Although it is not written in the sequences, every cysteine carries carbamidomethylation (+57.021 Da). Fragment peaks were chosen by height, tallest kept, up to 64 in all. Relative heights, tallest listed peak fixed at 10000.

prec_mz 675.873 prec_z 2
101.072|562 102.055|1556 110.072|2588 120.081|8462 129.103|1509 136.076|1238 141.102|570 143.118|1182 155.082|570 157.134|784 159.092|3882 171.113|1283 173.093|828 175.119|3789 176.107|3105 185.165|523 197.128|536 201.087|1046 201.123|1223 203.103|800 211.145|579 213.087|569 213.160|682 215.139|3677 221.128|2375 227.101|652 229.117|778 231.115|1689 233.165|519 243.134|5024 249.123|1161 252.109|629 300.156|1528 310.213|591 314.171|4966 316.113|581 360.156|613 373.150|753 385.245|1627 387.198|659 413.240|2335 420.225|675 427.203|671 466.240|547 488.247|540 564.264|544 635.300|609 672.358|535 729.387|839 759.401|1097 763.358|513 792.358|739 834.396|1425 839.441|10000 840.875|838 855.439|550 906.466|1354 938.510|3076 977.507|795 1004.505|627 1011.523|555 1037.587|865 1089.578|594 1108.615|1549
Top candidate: LEAVVPYLGYAR
ID confidence: 0.99
Elemental formula: C64H99N15O17 | Matched intensity: 44% | Protein: ribose-phosphate diphosphokinase (MXAN_7156, Q1CWF4) | Position in protein: 87-98 | Taxon: Myxococcus xanthus | Measured neutral mass: 1349.731 Da | Stretches of unproven order: L1-E2, P6-L8, G9-A11
Identified fragments: [(839.441, "y7"), (243.134, "b2"), (314.171, "b3"), (175.119, "y1"), (215.139, "a2"), (938.510, "y8"), (413.240, "b4"), (385.245, "a4"), (102.055, "immonium E"), (1108.615, "y10"), (300.156, "int EAV"), (136.076, "immonium Y"), (1037.587, "y9"), (420.225, "y7++"), (466.240, "y4")]
Probable co-eluting peptide: FTEADLEALGGHPELLAVAQAHHDR, 4+, precursor 675.09. Ions: b2 249.123, y3 427.203, y4 564.264, y5 635.300, y6 763.358, y7 834.396, y9 1004.505

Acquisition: The sample was sourced from Myxococcus xanthus DK 1622. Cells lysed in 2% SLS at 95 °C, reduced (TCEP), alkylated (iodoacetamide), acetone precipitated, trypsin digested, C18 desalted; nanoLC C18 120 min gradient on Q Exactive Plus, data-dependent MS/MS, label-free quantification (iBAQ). Sample conditions: strain: DK1622 derivative. Enzyme: trypsin.